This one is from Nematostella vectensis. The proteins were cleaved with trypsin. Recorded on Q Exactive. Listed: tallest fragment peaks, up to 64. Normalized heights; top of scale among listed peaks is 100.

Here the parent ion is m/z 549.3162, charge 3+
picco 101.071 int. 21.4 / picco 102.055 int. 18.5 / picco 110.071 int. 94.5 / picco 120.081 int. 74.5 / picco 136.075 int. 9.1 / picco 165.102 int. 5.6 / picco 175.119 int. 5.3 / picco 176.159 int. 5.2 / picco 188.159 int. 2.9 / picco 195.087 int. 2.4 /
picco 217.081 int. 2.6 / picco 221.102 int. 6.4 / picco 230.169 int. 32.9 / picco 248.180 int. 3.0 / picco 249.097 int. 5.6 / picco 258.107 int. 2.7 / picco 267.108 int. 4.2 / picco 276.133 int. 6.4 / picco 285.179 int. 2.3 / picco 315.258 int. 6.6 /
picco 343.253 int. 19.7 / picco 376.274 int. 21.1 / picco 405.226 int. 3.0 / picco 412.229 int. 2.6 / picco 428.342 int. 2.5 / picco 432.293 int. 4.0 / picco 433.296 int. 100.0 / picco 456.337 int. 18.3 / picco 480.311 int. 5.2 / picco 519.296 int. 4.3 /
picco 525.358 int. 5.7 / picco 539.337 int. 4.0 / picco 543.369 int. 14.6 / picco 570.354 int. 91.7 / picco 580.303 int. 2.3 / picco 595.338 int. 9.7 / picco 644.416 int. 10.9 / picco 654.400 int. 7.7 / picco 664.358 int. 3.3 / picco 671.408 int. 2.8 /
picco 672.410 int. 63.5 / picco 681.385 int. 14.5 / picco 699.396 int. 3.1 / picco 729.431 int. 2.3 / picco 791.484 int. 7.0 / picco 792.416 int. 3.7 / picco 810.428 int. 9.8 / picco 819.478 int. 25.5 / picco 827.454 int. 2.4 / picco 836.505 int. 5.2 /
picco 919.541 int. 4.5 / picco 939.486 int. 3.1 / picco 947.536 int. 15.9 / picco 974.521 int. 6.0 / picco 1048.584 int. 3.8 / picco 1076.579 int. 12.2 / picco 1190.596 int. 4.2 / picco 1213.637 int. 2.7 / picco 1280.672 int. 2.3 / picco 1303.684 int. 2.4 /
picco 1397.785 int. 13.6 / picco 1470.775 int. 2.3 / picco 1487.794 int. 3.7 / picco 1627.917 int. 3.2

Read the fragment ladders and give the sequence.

Charge 3+ and m/z 549.3162 put the neutral mass of the precursor at 1644.927 Da.

The y series is read from the C-terminus and starts from water plus a proton (19.018):
y1 376.274: +357.256 = K(+229.16)
y2 433.296: +57.022 = G
y3 570.354: +137.058 = H
y4 699.396: +129.042 = E
y5 827.454: +128.058 = Q
y6 974.521: +147.067 = F
y8 1190.596: +216.075 = a gap that may be D + T, or E + S (this step gives no order)
y9 1303.684: +113.088 = L/I
MH+ minus the last y ion: 342.25 = L/I with the terminal +229.16

In the b series, reading runs from the N-terminus and begins at a proton (1.007):
b1 343.253: +342.246 = L/I with the terminal +229.16
b2 456.337: +113.084 = L/I
b3 543.369: +87.032 = S
b4 672.410: +129.041 = E
b5 819.478: +147.068 = F
b6 947.536: +128.058 = Q
b7 1076.579: +129.043 = E
b8 1213.637: +137.058 = H
Last b -> MH+ - H2O (whole peptide): 414.29 = a gap that may be G + K(+229.16) (this step gives no order)

The match is [+229.1629]-LISEFQEHGK[+229.1629] (calculated mass 1644.924 Da). Note that the steps do not separate L from I.

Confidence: confident
Identified fragments: y1 +K[+229.1629] = 376.274 | y2 +G = 433.296 | y3 +H = 570.354 | y4 +E = 699.396 | y5 +Q = 827.454 | y6 +F = 974.521 | y8 +SE = 1190.596 | y9 +I = 1303.684 | b1 +[+229.1629]-L = 343.253 | b2 +I = 456.337 | b3 +S = 543.369 | b4 +E = 672.410 | b5 +F = 819.478 | b6 +Q = 947.536 | b7 +E = 1076.579 | b8 +H = 1213.637 | y4-H2O = 681.385 | y5-NH3 = 810.428 | y5-H2O(2+) = 405.226 | b3-H2O = 525.358 | b4-H2O = 654.400 | a1 = 315.258 | a2 = 428.342 | a4 = 644.416 | a5 = 791.484 | a6 = 919.541 | a7 = 1048.584 | int(HG) = 195.087 | int(SE) = 217.081 | int(EH-H2O) = 249.097 | int(QE) = 258.107 | int(EH) = 267.108 | int(FQ) = 276.133 | Imm-Q = 101.071 | Imm-E = 102.055 | Imm-H = 110.071 | Imm-F = 120.081 | intact tag = 230.169